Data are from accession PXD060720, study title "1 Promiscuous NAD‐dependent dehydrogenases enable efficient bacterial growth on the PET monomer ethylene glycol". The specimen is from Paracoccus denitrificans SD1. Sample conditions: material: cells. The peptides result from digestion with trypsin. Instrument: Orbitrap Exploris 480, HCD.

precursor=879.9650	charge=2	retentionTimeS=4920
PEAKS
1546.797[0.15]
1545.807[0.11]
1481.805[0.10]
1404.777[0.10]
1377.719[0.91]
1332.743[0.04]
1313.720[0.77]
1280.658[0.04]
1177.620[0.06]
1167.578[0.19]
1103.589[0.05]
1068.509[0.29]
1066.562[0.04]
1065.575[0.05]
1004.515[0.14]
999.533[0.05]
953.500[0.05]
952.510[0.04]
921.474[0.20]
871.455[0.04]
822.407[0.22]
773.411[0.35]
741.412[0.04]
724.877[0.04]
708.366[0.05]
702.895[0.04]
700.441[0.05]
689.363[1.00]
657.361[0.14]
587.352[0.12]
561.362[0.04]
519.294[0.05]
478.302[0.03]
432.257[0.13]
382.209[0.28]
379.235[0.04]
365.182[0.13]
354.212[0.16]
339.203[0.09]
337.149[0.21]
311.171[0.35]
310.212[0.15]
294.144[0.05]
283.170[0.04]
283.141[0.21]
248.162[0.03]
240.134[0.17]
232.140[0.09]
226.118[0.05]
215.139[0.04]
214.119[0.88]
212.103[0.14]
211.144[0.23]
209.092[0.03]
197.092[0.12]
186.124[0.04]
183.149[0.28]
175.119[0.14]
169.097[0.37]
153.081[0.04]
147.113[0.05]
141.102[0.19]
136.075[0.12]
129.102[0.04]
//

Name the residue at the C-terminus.
Residue: arginine (R).

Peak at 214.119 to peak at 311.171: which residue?
Spacing 97.052 -> proline (P), residue mass 97.053.

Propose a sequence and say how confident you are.
VNPAPLVM(+15.99)VNFESLGR (0.99)

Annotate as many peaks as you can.
| m/z | ion |
|---|---|
| 141.102 | int(PA-CO) |
| 169.097 | int(PA) |
| 175.119 | y1 |
| 183.149 | int(PL-CO) |
| 186.124 | a2 |
| 197.092 | b2-NH3 |
| 211.144 | int(PL) |
| 212.103 | int(NP) |
| 214.119 | b2 |
| 232.140 | y2 |
| 283.141 | int(NPA) |
| 294.144 | b3-NH3 |
| 310.212 | int(PLV) |
| 311.171 | b3 |
| 354.212 | a4 |
| 365.182 | b4-NH3 |
| 379.235 | int(PAPL) |
| 382.209 | b4 |
| 432.257 | y4 |
| 478.302 | int(PAPLV) |
| 657.361 | y12-CH4SO++ |
| 689.363 | y12++ |
| 708.366 | y6 |
| 724.877 | y13++ |
| 741.412 | y14-CH4SO++ |
| 773.411 | y14++ |
| 822.407 | y7 |
| 871.455 | p-NH3++ |
| 921.474 | y8 |
| 1004.515 | y9-CH4SO |
| 1068.509 | y9 |
| 1103.589 | y10-CH4SO |
| 1167.578 | y10 |
| 1280.658 | y11 |
| 1313.720 | y12-CH4SO |
| 1377.719 | y12 |
| 1481.805 | y14-CH4SO |
| 1545.807 | y14 |

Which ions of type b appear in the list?
b2, b3 and b4.